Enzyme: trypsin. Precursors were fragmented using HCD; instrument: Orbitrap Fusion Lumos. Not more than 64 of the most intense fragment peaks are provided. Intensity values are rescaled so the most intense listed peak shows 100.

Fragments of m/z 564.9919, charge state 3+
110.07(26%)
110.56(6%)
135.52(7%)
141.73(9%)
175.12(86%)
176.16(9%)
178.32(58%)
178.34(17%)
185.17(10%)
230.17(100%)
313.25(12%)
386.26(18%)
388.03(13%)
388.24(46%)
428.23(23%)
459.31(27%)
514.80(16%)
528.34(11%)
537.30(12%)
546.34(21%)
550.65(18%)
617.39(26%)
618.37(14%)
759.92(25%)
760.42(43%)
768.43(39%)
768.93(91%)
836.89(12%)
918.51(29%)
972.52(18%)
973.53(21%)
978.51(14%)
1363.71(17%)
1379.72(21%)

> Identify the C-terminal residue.
R = arginine.

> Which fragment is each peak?
175.12 y1 +R | 388.24 y4++ +K[TMT6plex]QD | 459.31 b2 +TK[TMT6plex] | 546.34 b3 +S | 617.39 b4 +A | 918.51 b7 +VSD | 759.92 b10++ +K[TMT6plex]QD | 528.34 b3-H2O | 230.17 whole tag | 760.42 b10++ 13C

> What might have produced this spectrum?
1. TK[TMT6plex]SAVSDK[TMT6plex]QDR (almost certain, 99%)

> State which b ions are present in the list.
b2, b3, b4, b7 and b10.

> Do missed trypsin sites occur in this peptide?
n = 2; after K2 and K8.

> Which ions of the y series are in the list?
y1 and y4.

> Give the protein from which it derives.
Heat shock 70 kDa protein 4L (HSPA4L, O95757), residues 557 to 567.